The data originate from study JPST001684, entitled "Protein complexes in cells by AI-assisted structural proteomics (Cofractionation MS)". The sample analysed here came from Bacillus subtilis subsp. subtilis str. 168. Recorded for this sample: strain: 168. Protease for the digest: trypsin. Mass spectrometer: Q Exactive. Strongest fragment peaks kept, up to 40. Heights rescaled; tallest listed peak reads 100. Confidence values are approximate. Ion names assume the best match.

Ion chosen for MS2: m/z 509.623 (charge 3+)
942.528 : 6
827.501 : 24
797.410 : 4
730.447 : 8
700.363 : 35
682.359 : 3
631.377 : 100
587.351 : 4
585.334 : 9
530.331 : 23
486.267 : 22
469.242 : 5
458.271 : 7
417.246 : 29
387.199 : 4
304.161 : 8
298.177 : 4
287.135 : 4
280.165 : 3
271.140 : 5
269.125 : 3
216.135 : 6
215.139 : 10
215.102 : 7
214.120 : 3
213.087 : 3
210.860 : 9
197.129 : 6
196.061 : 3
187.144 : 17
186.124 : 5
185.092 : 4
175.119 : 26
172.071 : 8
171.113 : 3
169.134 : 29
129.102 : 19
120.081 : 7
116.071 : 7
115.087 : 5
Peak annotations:
631.38,y5
700.36,b7
169.13,int. PV-CO
417.25,y3
175.12,y1
827.50,y7
530.33,y4
486.27,b5
187.14,int. TL-CO
215.14,int. TL
585.33,b6
304.16,y2
730.45,y6
172.07,int. GN
215.10,int. VD
458.27,a5
216.14,b2
197.13,int. PV
942.53,y8
271.14,int. GNV
186.12,int. KG
469.24,b5-NH3
387.20,b4
287.14,y2-NH3
185.09,int. DP-CO
797.41,b8
298.18,int. PVT
213.09,int. DP
280.17,int. PVT-H2O
214.12,int. NV
Ranked matches:
* SKGNVVDPVTLIER	confident
PTMs: none
Theoretical neutral mass: 1525.8464 Da
Share of listed intensity explained: 87%
Bond coverage: 11 of 13
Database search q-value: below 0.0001
Organism: Bacillus subtilis
Order not fixed by the main ion series: S1-K2, G3-N4